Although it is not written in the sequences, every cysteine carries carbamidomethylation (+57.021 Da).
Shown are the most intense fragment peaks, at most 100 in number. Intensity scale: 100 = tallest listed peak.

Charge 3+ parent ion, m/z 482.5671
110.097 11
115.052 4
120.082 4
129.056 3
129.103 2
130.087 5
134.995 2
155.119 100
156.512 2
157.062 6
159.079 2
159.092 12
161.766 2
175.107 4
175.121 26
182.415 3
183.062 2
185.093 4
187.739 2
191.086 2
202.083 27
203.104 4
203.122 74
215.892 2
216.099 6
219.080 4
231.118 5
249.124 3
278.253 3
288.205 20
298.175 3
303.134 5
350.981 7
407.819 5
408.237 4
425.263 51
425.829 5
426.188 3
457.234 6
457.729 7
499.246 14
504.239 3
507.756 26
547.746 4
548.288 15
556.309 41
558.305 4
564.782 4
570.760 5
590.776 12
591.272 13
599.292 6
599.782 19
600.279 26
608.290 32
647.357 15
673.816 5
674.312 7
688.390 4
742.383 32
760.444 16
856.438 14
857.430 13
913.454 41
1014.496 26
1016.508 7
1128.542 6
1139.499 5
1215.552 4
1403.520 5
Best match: VMSNTGNWMHIR
Probability: 99%
Runners-up: none close
Mods: none
Monoisotopic mass: 1444.6704 Da
Error: +6.3 ppm
Explained intensity: 63%
Bond coverage: 11 of 11
Protein: Nucleoporin NUP35 (NUP35, Q8NFH5)
Species: Homo sapiens
Observed mass: 1444.679 Da
Stretches of unproven order: none
Fragment matches: 159.08 int TG | 159.09 Imm-W | 175.12 y1+ | 191.09 int MS-CO | 202.08 int SN | 203.12 a2+ | 216.10 int NT | 219.08 int MS | 231.12 b2+ | 288.21 y2+ | 303.13 int SNT | 408.24 y3-NH3+ | 425.26 y3+ | 457.23 y7++ | 499.25 y8-NH3++ | 507.76 y8++ | 556.31 y4+ | 564.78 y9++ | 599.29 y10-H2O++ | 599.78 y10-NH3++ | 600.28 y10-NH3++ isotope | 608.29 y10++ | 673.82 y11++ | 674.31 y11++ isotope | 742.38 y5+ | 856.44 y6+ | 913.45 y7+ | 1014.50 y8+ | 1128.54 y9+ | 1215.55 y10+

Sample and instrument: The sample analysed here came from Homo sapiens. Ions fragmented via HCD.